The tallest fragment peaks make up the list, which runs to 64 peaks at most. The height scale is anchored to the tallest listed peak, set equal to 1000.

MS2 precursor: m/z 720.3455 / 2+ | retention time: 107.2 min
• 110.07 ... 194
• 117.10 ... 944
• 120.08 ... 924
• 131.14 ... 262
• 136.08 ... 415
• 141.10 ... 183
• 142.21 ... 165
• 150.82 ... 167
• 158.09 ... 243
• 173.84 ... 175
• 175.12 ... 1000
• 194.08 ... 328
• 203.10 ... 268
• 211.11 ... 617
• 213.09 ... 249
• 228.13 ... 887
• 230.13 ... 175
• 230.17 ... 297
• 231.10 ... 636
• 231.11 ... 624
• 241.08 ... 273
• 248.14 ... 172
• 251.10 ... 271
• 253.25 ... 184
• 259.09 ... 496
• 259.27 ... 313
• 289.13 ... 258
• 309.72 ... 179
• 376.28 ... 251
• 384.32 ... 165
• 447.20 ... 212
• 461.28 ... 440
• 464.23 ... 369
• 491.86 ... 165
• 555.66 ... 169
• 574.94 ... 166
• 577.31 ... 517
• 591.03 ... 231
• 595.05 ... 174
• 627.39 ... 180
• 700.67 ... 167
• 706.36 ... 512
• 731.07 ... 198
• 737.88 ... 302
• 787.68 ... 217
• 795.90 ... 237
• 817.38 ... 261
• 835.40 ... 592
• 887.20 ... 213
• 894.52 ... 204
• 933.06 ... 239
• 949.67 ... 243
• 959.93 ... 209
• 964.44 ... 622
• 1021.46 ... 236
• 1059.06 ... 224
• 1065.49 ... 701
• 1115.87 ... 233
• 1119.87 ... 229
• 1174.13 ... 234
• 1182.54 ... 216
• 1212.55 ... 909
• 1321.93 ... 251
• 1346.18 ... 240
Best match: VQFTEEEISAMR
Assignment confidence: 0.99
Modified residues: none | Precursor error: +0.2 ppm | Share of listed intensity explained: 40% | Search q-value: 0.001 | Protein's organism: Mytilus galloprovincialis | Order taken from the database: V1-Q2, S9-M11
Peak assignments: 120.08 = immonium F | 158.09 = y1-NH3 | 175.12 = y1 | 211.11 = b2-NH3 | 228.13 = b2 | 289.13 = y2-NH3 | 447.20 = y4-NH3 | 464.23 = y4 | 577.31 = y5 | 706.36 = y6 | 817.38 = y7-H2O | 835.40 = y7 | 964.44 = y8 | 1065.49 = y9 | 1212.55 = y10

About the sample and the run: The sample originates from Mytilus galloprovincialis. The sample: run type: fraction series; material: hemocytes; tmt mix: 5 control and 5 Vibrio splendidus infected pools; fraction: high pH fraction 1. The protease used was trypsin. The mass spectrometer used for acquisition was LTQ Orbitrap Elite.